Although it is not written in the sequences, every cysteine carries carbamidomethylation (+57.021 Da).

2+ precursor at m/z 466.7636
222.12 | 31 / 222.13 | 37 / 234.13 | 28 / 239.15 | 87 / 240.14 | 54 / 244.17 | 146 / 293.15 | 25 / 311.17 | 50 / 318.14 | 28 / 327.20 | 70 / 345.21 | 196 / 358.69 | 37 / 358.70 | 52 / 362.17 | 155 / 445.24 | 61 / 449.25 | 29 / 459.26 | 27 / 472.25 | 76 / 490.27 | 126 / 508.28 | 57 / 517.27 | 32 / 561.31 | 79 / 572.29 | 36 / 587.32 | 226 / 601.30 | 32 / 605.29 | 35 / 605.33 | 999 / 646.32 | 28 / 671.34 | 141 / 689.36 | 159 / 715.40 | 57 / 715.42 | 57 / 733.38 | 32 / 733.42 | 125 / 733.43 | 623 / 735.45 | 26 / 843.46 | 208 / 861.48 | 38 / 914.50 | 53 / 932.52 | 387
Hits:
1. AQKPYTPK (99%)
PTMs: none; Formula: C43H69N11O12; Monoisotopic mass: 931.5127 Da; Backbone bonds with an ion: 6 of 7; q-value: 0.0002; Source protein: DnaJ-class molecular chaperone (CCNA_02860, A0A0H3CBN0); Protein's organism: Caulobacter vibrioides; Measured neutral mass: 931.513 Da
Peaks accounted for: 605.33 is y(5); 733.43 is y(6); 932.52 is precursor; 587.32 is y(5)-H2O; 843.46 is y(7)-H2O; 345.21 is y(3); 689.36 is b(6); 362.17 is internal-PYT; 244.17 is y(2); 671.34 is b(6)-H2O; 490.27 is y(4)-H2O; 327.20 is y(3)-H2O; 508.28 is y(4); 715.42 is y(6)-H2O; 358.70 is y(6)-NH3^2+; 311.17 is b(3)-NH3; 861.48 is y(7); 517.27 is internal-QKPY

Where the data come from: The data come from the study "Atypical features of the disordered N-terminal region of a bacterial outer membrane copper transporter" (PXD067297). Taxonomy: Caulobacter vibrioides NA1000. Conditions of this sample: strain: NA1000; medium: PYE. The protease used was trypsin. Mass spectrometer used: timsTOF Pro.